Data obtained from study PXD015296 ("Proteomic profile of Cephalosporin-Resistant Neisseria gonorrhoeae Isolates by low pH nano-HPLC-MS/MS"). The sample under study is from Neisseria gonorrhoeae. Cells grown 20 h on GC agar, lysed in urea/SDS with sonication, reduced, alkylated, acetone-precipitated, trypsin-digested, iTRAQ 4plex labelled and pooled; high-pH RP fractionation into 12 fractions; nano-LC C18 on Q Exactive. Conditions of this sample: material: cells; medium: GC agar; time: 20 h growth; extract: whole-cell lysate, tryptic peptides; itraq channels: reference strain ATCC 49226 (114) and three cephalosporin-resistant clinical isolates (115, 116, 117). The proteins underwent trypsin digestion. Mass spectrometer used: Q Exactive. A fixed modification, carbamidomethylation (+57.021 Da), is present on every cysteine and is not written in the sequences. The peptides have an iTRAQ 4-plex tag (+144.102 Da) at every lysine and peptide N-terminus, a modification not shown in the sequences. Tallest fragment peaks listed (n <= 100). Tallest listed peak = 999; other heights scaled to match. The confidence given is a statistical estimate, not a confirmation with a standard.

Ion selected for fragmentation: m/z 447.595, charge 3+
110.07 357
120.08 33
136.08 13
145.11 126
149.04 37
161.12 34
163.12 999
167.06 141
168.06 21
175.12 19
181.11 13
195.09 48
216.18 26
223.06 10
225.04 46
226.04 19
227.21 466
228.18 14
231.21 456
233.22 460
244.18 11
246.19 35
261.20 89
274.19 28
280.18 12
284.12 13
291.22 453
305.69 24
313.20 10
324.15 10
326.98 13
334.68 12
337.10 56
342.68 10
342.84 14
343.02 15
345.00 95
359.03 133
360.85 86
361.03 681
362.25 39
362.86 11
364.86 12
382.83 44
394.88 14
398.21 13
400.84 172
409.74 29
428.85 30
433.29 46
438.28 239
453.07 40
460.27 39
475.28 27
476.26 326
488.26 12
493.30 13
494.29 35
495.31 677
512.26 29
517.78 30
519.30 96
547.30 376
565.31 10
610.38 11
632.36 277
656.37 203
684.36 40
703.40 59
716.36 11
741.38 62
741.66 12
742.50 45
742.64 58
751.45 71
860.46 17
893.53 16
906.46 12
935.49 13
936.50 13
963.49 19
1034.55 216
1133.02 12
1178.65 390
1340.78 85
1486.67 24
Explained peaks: -
Shortlist: not identified